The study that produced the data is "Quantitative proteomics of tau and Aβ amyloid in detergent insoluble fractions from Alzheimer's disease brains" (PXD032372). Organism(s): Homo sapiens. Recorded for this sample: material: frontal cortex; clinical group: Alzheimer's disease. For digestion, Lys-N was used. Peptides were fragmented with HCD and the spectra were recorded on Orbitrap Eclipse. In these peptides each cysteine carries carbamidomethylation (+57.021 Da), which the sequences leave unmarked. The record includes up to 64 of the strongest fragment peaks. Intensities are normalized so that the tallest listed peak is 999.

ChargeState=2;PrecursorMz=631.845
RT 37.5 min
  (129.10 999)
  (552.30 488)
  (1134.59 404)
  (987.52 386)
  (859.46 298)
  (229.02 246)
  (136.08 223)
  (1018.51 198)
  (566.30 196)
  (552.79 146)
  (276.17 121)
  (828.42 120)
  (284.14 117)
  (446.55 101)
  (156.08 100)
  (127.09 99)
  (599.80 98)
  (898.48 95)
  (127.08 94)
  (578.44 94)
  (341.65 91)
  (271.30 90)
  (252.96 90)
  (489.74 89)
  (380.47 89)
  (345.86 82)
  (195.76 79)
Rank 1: KFQGGREASGIL, 90%
PTMs: none
Elemental formula: C55H91N17O17
Theoretical neutral mass: 1261.6779 Da
Share of listed intensity explained: 31%
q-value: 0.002
Order not shown by the fragments: G4-G10
Fragment matches:
276.17 b(2)
566.30 b(11)²⁺
859.46 y(9)
987.52 y(10)
1018.51 b(10)
1134.59 y(11)